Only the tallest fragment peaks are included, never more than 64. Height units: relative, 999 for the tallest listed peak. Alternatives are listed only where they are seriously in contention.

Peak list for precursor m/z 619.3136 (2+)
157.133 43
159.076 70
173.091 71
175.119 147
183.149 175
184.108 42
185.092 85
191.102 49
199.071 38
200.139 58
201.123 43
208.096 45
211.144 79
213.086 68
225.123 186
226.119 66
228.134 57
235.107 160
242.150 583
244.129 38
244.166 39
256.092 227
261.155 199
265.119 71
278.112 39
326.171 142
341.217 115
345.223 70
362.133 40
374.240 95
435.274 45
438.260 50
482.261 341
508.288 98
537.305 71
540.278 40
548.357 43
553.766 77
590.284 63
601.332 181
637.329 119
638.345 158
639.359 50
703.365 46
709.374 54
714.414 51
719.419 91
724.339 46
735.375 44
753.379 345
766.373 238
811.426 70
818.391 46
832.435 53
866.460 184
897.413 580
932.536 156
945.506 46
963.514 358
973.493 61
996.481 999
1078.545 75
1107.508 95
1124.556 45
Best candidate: LQVMEEYGLR
Reliability: almost certain, 99%
Other contenders: none
Mods: none; Backbone bonds with an ion: 7 of 9; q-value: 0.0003; Protein: Phosphoenolpyruvate synthase (ppsA, O67899); Neutral mass: 1236.613 Da
Ions assigned:
157.133 43 n/a
159.076 70 n/a
173.091 71 n/a
175.119 147 y1
183.149 175 n/a
184.108 42 n/a
185.092 85 n/a
191.102 49 n/a
199.071 38 n/a
200.139 58 int(QV-CO)
201.123 43 n/a
208.096 45 n/a
211.144 79 n/a
213.086 68 n/a
225.123 186 b2-NH3
226.119 66 n/a
228.134 57 int(QV)
235.107 160 n/a
242.150 583 b2
244.129 38 n/a
244.166 39 n/a
256.092 227 n/a
261.155 199 n/a
265.119 71 n/a
278.112 39 n/a
326.171 142 n/a
341.217 115 b3
345.223 70 y3
362.133 40 n/a
374.240 95 n/a
435.274 45 n/a
438.260 50 n/a
482.261 341 n/a
508.288 98 y4
537.305 71 n/a
540.278 40 n/a
548.357 43 n/a
553.766 77 y9-H2O^2+
590.284 63 n/a
601.332 181 n/a
637.329 119 y5
638.345 158 n/a
639.359 50 n/a
703.365 46 n/a
709.374 54 n/a
714.414 51 n/a
719.419 91 n/a
724.339 46 n/a
735.375 44 n/a
753.379 345 n/a
766.373 238 y6
811.426 70 n/a
818.391 46 n/a
832.435 53 n/a
866.460 184 n/a
897.413 580 y7
932.536 156 n/a
945.506 46 n/a
963.514 358 n/a
973.493 61 n/a
996.481 999 y8
1078.545 75 n/a
1107.508 95 y9-NH3
1124.556 45 n/a

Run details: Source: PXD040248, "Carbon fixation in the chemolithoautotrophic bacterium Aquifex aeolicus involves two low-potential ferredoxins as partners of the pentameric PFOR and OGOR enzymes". Species: Aquifex aeolicus. Conditions of this sample: strain: VF5; material: cells; medium: SME mineral medium with thiosulfate under H2/CO2; time: late exponential phase; extract: total protein extract (5% SDS), S-Trap digestion. The proteins underwent trypsin digestion. Measured on Q Exactive (HCD).